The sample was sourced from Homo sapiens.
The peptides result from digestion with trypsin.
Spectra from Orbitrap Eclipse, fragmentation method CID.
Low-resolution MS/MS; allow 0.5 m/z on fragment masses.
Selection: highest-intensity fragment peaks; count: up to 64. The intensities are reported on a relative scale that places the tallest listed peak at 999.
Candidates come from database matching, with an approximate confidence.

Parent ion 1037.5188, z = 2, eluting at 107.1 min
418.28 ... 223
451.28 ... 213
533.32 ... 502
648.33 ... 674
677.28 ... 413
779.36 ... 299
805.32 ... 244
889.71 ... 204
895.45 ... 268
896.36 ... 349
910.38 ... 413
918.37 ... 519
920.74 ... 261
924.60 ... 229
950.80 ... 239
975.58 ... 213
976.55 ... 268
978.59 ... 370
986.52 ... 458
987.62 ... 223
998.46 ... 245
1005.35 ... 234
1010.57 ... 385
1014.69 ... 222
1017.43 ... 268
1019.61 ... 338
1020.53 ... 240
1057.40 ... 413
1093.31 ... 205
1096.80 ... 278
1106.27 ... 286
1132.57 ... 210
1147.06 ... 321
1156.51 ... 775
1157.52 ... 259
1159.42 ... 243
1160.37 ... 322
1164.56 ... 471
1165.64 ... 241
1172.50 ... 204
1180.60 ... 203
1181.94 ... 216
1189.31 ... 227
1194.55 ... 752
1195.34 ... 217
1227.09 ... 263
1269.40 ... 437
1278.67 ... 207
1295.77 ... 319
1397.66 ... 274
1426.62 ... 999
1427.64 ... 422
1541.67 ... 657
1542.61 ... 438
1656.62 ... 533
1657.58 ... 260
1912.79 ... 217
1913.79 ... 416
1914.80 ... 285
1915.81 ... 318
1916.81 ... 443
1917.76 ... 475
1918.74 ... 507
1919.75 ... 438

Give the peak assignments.
y5 677.28, y6 +Q 805.32, y7 +L 918.37, y8 +V 1017.43, y9 +F 1164.56, y10 +M 1295.77, y11 +M 1426.62, y12 +D 1541.67, y13 +D 1656.62, b1 +(+304.21)-I 418.28, b2 +D 533.32, b3 +D 648.33, b4 +M 779.36, b5 +M 910.38, b6 +F 1057.40, b7 +V 1156.51, b9 +LQ 1397.66, b7+i 1157.52, y9+i 1165.64, y11+i 1427.64, y12+i 1542.61, y13+i 1657.58

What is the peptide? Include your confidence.
(+304.21)-IDDMMFVLQGQWMR - almost certain, 99%

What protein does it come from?
Cytochrome b-c1 complex subunit 1, mitochondrial (UQCRC1, P31930), residues 365 to 378.

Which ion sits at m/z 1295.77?
Ion y10 is the peak at m/z 1295.77: the last 10 residues (MFVLQGQWMR), charge 1+.

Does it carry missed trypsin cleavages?
None were missed.